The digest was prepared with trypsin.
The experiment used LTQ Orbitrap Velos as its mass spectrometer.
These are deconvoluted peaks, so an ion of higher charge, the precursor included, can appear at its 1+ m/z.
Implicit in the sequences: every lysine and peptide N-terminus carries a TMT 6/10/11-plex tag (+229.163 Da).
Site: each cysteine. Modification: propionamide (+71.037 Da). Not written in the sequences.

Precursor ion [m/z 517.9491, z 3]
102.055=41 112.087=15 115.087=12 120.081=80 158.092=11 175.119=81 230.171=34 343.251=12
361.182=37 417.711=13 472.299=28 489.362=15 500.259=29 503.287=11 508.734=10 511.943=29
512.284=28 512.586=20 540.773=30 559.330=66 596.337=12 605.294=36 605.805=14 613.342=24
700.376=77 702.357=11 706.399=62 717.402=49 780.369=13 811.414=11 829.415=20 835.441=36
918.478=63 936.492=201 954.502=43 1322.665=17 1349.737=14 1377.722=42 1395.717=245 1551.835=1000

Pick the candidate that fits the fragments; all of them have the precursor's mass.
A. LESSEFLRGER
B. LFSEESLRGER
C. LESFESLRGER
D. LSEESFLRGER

C, sequence LESFESLRGER. Matched b and y ions per candidate: 9 for A, 9 for B, 12 for C and 7 for D.

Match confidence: high
Peaks accounted for: 175.12 y_1+ +R, 361.18 y_3+ +GE, 717.40 y_6+ +SLR, 540.77 y_9++ +SFE, 605.29 y_10++ +E, 343.25 b_1+ +L, 472.30 b_2+ +E, 559.33 b_3+ +S, 706.40 b_4+ +F, 835.44 b_5+ +E, 596.34 b_8++ +SLR, 1377.72 b_10+ +GE, 158.09 y_1-NH3+, 500.26 y_4-NH3+, 613.34 y_5-NH3+, 700.38 y_6-NH3+, 829.42 y_7-NH3+, 1349.74 a_10+, 511.94 prec-H2O+++, 1551.84 prec+, 102.06 immonium E, 112.09 immonium R-NH3, 120.08 immonium F, 230.17 cleaved tag